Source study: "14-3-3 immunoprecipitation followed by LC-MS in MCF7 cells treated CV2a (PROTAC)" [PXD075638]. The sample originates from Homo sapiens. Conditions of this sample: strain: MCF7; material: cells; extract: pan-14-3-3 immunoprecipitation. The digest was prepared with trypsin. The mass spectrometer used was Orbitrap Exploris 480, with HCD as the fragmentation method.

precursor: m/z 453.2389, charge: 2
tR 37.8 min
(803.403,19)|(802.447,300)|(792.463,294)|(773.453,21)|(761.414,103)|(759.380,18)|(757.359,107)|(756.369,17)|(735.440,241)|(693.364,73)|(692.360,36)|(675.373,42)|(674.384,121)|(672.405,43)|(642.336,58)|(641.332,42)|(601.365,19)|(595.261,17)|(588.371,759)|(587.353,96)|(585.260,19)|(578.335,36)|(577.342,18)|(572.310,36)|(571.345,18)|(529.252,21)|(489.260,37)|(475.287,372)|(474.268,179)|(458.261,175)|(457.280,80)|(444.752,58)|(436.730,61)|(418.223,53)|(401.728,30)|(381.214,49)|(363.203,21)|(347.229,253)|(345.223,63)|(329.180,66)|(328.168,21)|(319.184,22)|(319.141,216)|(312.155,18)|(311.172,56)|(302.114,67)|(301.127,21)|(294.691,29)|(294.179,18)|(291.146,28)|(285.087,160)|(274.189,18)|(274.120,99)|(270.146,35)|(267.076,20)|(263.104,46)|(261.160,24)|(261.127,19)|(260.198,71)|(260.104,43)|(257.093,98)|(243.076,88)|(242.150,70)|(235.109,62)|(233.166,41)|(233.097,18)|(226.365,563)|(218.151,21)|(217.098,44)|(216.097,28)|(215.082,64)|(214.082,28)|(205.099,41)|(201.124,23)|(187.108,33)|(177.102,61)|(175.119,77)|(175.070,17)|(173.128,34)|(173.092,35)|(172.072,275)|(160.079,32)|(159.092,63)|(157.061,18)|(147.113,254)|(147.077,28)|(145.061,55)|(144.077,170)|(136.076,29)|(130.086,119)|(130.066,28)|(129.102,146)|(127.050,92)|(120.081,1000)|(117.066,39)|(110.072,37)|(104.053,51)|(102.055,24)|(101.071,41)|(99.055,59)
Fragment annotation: 175.119: y1 +R, 274.189: y2 +V, 345.223: y3 +A, 474.268: y4 +E, 587.353: y5 +L, 294.179: y5++, 674.384: y6 +S, 761.414: y7 +S, 381.214: y7++, 145.061: b2 +GS, 329.180: y6-NH3++, 127.050: b2-H2O, 214.082: b3-H2O, 117.066: a2, 102.055: imm. E
Sequences that fit:
  GSSSLEAVR: good
Modified residues: none
Calculated monoisotopic mass: 904.4614 Da
Precursor mass error: +2.0 ppm
Matched intensity: 11%
Backbone bonds with an ion: 7 of 8
Source protein: Isoform 5 of Tropomyosin alpha-1 chain (TPM1, P09493-5)
Position in protein: 3-11